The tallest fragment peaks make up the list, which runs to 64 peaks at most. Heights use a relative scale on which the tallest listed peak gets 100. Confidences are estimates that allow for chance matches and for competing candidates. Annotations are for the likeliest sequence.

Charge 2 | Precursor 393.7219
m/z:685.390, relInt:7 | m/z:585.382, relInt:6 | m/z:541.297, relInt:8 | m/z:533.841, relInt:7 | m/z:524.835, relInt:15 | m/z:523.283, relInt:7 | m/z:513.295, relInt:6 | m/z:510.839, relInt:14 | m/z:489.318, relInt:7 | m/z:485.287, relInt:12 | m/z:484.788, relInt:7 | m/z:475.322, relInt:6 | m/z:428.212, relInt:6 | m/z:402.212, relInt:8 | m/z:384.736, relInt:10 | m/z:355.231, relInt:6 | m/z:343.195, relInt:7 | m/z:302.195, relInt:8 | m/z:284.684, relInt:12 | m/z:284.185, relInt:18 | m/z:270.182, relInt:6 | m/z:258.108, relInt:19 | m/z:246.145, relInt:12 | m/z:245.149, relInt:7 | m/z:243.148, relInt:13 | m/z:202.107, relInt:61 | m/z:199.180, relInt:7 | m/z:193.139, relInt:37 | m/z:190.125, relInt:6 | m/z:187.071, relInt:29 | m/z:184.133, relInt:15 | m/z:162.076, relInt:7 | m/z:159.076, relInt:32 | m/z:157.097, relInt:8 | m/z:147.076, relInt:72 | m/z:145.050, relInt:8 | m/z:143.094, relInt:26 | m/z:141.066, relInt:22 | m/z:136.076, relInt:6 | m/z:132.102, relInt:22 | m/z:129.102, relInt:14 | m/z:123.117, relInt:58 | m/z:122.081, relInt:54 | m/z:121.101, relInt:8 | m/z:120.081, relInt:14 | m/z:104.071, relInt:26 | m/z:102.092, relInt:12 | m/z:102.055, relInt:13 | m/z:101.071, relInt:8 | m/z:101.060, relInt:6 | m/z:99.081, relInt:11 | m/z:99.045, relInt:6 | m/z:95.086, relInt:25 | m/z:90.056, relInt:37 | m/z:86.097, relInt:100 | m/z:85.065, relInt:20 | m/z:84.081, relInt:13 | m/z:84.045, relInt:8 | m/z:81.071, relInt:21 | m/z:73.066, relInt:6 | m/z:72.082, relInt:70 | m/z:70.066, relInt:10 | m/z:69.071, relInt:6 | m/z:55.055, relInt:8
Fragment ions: y1 +A = 90.056, y2 +G = 147.076, y3 +V = 246.145, b2 +GE = 187.071, b3 +A = 258.108, b5 +LG = 428.212, b6 +L = 541.297, b6-H2O = 523.283, a2 = 159.076, int GLV = 270.182, int ALGL = 355.231, Imm-V = 72.082, Imm-E-H2O = 84.045, Imm-L/I = 86.097, Imm-E = 102.055
Best hit: GEALGLVGA [confident, 99%]
Mods: none | Theoretical neutral mass: 785.4283 Da | Backbone bonds with an ion: 6 of 8 | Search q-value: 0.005 | Residues the ladder does not order: G1-E2, L4-G5

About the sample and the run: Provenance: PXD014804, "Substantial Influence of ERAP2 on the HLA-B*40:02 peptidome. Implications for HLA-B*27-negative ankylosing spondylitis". Sample origin: Homo sapiens. Experimental condition: strain: HMy2.C1R transfected with HLA-B*40:02; material: B lymphoblastoid cells; extract: HLA class I-bound peptides (W6/32 immunoaffinity, acid elution). There was no protease digestion in this experiment. Acquisition: HCD on Q Exactive.